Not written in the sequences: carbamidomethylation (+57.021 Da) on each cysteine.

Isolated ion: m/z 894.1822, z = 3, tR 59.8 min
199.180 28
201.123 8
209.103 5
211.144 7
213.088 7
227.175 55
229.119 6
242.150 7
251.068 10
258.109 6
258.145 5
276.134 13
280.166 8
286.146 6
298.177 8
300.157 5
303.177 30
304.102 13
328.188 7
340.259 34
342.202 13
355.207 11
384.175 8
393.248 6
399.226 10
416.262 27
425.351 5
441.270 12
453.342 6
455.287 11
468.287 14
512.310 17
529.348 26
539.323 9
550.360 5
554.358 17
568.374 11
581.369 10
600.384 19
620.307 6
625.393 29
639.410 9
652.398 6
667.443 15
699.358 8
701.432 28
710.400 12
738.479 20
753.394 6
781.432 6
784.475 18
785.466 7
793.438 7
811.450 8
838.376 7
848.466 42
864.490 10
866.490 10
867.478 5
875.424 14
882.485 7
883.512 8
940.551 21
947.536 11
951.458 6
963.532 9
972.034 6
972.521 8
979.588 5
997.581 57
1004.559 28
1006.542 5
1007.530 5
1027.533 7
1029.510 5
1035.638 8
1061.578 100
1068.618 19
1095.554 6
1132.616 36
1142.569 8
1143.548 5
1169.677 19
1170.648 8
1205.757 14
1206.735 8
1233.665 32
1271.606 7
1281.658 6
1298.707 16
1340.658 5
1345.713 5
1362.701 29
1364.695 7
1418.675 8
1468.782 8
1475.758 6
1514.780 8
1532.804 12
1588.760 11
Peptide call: LLLLDVAPLSLGIETAGGVM(ox)TALIQR 0.99
Mods: oxidation on M20 | Formula: C120H210N30O36S | Monoisotopic mass: 2679.5245 Da | Mass error: +0.1 ppm | Matched intensity: 63% | Cleavages seen: 21 of 25 | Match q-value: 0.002 | Termini: one end was not made by the enzyme | Order not fixed by the main ion series: P8-S10, Q25-R26
Peak assignments: 199.180 a2, 201.123 internal-LS, 211.144 internal-PL, 227.175 b2, 229.119 internal-LD, 242.150 internal-IQ, 258.145 internal-SLG, 280.166 internal-PLS-H2O, 298.177 internal-PLS, 300.157 internal-GIE, 303.177 y2, 328.188 internal-LDV, 340.259 b3, 342.202 internal-LLD, 399.226 internal-LDVA, 416.262 y3, 425.351 a4, 441.270 internal-LLDV, 453.342 b4, 455.287 internal-LLLD, 529.348 y4, 550.360 b5-H2O, 568.374 b5, 581.369 internal-PLSLGI, 600.384 y5, 667.443 b6, 701.432 y6, 738.479 b7, 848.466 y7, 947.536 y8, 963.532 y19-NH3^2, 972.034 y19^2, 997.581 y10-CH4SO, 1004.559 y9, 1035.638 b10, 1061.578 y10, 1068.618 y11-CH4SO, 1132.616 y11, 1205.757 b12, 1233.665 y12, 1298.707 y13-CH4SO, 1362.701 y13, 1514.780 y15-H2O, 1532.804 y15

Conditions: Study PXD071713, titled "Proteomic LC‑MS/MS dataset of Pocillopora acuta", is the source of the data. Sample: Pocillopora acuta. The proteins had been digested by trypsin. Spectra were acquired by HCD fragmentation; the instrument was Q Exactive HF.